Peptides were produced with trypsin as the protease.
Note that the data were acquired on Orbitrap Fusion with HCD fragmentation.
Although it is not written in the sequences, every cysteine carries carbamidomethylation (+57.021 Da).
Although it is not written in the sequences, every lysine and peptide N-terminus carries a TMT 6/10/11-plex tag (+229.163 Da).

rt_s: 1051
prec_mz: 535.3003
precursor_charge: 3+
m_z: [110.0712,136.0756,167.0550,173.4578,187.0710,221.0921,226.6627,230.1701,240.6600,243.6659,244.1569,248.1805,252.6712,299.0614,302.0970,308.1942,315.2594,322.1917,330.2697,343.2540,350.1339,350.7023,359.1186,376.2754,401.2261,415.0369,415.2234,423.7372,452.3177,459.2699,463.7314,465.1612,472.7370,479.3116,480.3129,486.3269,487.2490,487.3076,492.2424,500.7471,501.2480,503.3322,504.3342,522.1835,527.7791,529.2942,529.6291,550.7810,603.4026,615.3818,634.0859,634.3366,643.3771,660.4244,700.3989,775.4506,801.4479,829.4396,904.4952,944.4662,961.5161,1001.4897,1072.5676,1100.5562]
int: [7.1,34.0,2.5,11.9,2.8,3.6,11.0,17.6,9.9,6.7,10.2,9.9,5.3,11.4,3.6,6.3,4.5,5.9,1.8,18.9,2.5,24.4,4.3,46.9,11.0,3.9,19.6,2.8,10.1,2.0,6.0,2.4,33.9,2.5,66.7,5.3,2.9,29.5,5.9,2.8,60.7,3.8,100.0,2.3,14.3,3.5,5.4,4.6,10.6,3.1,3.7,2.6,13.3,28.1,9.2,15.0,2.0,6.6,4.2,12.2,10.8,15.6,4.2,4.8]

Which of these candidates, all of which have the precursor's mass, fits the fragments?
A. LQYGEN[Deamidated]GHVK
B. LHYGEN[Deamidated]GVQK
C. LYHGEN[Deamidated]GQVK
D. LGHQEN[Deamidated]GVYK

Option B: LHYGEN[Deamidated]GVQK. The b and y ions that match come to 2 for A, 23 for B, 17 for C and 2 for D.

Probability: 0.99
Labelled peaks: 110.0712 = imm(H), 136.0756 = imm(Y), 187.0710 = internal GE, 221.0921 = internal YG, 230.1701 = intact tag, 240.6600 = b2++, 244.1569 = y2-NH3++, 252.6712 = y2++, 302.0970 = internal GEN[Deamidated], 315.2594 = a1, 322.1917 = b3++, 343.2540 = b1, 350.1339 = internal YGE, 350.7023 = b4++, 359.1186 = internal GEN[Deamidated]G, 376.2754 = y1, 415.2234 = b5++, 452.3177 = a2, 463.7314 = b6-H2O++, 465.1612 = internal YGEN[Deamidated], 472.7370 = b6++, 480.3129 = b2, 486.3269 = y2-H2O, 487.3076 = y2-NH3, 492.2424 = b7-H2O++, 501.2480 = b7++, 504.3342 = y2, 529.2942 = precursor-H2O+++, 529.6291 = precursor-NH3+++, 550.7810 = b8++, 603.4026 = y3, 615.3818 = a3, 643.3771 = b3, 660.4244 = y4, 700.3989 = b4, 775.4506 = y5, 801.4479 = a5, 829.4396 = b5, 904.4952 = y6, 944.4662 = b6, 961.5161 = y7, 1001.4897 = b7, 1072.5676 = a8, 1100.5562 = b8